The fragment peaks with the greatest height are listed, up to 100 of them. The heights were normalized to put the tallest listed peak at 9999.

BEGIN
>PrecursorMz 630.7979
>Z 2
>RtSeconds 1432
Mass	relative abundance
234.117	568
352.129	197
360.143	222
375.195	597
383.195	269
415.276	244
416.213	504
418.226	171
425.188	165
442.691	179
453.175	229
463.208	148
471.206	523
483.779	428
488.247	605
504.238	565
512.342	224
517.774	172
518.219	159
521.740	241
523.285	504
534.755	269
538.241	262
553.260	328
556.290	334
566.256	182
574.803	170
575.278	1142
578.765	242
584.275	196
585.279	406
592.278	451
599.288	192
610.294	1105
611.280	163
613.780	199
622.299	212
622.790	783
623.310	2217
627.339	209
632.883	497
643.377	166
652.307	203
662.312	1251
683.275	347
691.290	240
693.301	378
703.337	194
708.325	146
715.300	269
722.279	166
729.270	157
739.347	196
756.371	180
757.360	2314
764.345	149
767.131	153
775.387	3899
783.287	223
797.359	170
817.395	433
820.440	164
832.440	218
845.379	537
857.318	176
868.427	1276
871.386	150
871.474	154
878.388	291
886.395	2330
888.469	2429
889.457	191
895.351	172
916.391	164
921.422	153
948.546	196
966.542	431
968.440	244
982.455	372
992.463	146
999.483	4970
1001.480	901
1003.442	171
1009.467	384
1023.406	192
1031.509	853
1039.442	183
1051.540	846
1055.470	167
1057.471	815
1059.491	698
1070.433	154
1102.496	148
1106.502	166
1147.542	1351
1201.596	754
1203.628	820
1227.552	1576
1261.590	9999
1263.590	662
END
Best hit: NFLEFGHPDGK (high, 99%)
Modified residues: none
Monoisotopic mass: 1259.5935 Da
Precursor error: -9.7 ppm
Intensity explained: 26%
Backbone bonds with an ion: 7 of 10
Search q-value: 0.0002
Protein match: J domain-containing protein (PDIGIT_LOCUS9580, A0A9W4ULK4)
Residues: 173-183
Taxon: Periconia digitata
Precursor neutral mass: 1259.581 Da
Peaks accounted for: 375.195 = b_3 | 416.213 = y_4 | 463.208 = b_8-NH3^2+ | 504.238 = b_4 | 553.260 = y_5 | 592.278 = y_6-H2O | 610.294 = y_6 | 622.299 = precursor-NH3^2+ | 708.325 = b_6 | 739.347 = y_7-H2O | 757.360 = y_7 | 817.395 = a_7 | 845.379 = b_7 | 886.395 = y_8 | 982.455 = y_9-NH3 | 999.483 = y_9 | 1039.442 = b_9-H2O | 1057.471 = b_9

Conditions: organism=Periconia digitata. The sample: strain: Y3 (CNCM I-4278); material: mycelium. Peptides were generated by digestion with trypsin. MS instrument: timsTOF Pro.